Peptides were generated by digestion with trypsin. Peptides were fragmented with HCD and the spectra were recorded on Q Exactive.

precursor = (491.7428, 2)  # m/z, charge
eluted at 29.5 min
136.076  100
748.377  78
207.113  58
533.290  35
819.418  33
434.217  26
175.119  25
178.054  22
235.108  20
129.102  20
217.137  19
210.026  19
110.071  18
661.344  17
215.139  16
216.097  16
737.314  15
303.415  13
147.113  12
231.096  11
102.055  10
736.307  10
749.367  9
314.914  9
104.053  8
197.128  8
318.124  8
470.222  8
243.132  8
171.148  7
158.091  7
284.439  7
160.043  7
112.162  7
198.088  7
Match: YASQVVC(cam)R
Confidence: 99%
Elemental formula: C41H67N13O13S | Monoisotopic mass: 981.4702 Da | Explained intensity: 62% | Measured neutral mass: 981.471 Da
Peak assignments:
136.076  100 (imm Y)
748.377  78 (y6)
207.113  58 (a2)
533.290  35 (y4)
819.418  33 (y7)
434.217  26 (y3)
175.119  25 (y1)
178.054  22 (?)
235.108  20 (b2)
129.102  20 (?)
217.137  19 (?)
210.026  19 (?)
110.071  18 (?)
661.344  17 (y5)
215.139  16 (?)
216.097  16 (int SQ)
737.314  15 (?)
303.415  13 (?)
147.113  12 (?)
231.096  11 (?)
102.055  10 (?)
736.307  10 (?)
749.367  9 (?)
314.914  9 (?)
104.053  8 (?)
197.128  8 (?)
318.124  8 (y2-NH3)
470.222  8 (?)
243.132  8 (?)
171.148  7 (?)
158.091  7 (y1-NH3)
284.439  7 (?)
160.043  7 (?)
112.162  7 (?)
198.088  7 (int SQ-H2O)